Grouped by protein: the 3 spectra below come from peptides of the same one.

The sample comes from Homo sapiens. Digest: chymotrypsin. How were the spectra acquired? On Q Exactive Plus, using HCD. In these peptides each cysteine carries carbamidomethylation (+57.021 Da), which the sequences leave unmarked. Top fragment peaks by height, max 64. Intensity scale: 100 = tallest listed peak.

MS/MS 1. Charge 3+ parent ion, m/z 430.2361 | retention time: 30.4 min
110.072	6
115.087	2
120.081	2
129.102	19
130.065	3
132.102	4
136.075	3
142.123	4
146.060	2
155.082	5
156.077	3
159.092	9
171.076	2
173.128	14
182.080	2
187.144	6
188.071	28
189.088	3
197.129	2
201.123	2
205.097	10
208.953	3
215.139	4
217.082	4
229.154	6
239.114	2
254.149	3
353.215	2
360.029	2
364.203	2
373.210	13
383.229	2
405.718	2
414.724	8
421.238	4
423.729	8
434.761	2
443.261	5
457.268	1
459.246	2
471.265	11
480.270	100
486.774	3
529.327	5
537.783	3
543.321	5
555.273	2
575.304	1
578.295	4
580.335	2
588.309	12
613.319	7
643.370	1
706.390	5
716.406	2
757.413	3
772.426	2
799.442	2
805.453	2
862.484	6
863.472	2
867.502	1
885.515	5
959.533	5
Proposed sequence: ITDPGVKKCGTL
Conf.: 0.99
What each peak is: y1 +L 132.102; y5 578.295; y6 +K 706.390; y7 +V 805.453; y8 +G 862.484; y9 +P 959.533; y9++ 480.270; y10++ +D 537.783; y11++ +T 588.309; b2 +IT 215.139; y9-H2O++ 471.265; b2-H2O 197.129; a2 187.144; int PG 155.082; int TD-CO 189.088; int TD 217.082; int PGV 254.149

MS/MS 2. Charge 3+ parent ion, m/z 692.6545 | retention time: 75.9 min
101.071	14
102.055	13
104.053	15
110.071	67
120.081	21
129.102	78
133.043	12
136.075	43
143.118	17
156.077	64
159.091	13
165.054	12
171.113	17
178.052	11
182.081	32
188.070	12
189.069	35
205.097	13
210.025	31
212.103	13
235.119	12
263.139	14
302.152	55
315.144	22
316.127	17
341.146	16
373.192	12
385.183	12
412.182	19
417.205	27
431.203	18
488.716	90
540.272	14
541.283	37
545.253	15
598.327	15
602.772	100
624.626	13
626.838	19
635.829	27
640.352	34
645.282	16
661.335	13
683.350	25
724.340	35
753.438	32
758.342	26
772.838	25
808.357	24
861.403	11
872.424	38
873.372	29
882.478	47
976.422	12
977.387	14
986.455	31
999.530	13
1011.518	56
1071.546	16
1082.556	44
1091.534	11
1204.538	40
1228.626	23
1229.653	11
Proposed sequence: AARDFYHDLDPNEAKQW
Conf.: 0.99
What each peak is: y1 +W 205.097; y5 661.335; y7 +PN 872.424; y12++ 758.342; b6 724.340; b7 +H 861.403; b7++ 431.203; b8 +D 976.422; b8++ 488.716; b9++ +L 545.253; b10 +D 1204.538; b10++ 602.772; b13++ +PNE 772.838; b14++ +A 808.357; y2-H2O 315.144; y2-NH3 316.127; int PNE 341.146; int PNEA 412.182; Imm-Q 101.071; Imm-E 102.055; Imm-H 110.071; Imm-F 120.081; Imm-Y 136.075; Imm-W 159.091

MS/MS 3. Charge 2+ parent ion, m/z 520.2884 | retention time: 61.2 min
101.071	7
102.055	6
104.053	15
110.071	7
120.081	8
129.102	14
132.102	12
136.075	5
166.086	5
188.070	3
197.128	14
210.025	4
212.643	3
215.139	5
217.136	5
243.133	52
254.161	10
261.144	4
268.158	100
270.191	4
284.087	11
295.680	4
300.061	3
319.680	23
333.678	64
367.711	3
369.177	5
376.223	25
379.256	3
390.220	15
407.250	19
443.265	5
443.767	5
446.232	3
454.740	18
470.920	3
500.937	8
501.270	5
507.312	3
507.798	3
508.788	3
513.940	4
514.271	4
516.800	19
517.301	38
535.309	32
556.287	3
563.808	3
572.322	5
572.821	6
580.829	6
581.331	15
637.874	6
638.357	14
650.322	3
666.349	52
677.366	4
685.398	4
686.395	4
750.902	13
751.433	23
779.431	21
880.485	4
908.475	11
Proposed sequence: RLHQMIEL
Conf.: 0.99
What each peak is: y1 +L 132.102; y2 +E 261.144; b2 +RL 270.191; b3 +H 407.250; b4 +Q 535.309; b4++ 268.158; b5 +M 666.349; b5++ 333.678; b6 +I 779.431; b6++ 390.220; b7 +E 908.475; b7++ 454.740; y2-H2O 243.133; b4-H2O 517.301; b7-NH3++ 446.232; a3 379.256; a4 507.312; a5 638.357; a6 751.433; a7 880.485; Imm-Q 101.071; Imm-E 102.055; Imm-M 104.053; Imm-H 110.071

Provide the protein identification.
Heat shock 70 kDa protein 12A (HSPA12A, O43301).

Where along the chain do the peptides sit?
AARDFYHDLDPNEAKQW (117-133), RLHQMIEL (250-257), ITDPGVKKCGTL (613-624).

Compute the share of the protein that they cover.
5% of the protein: 37 of 675 residues.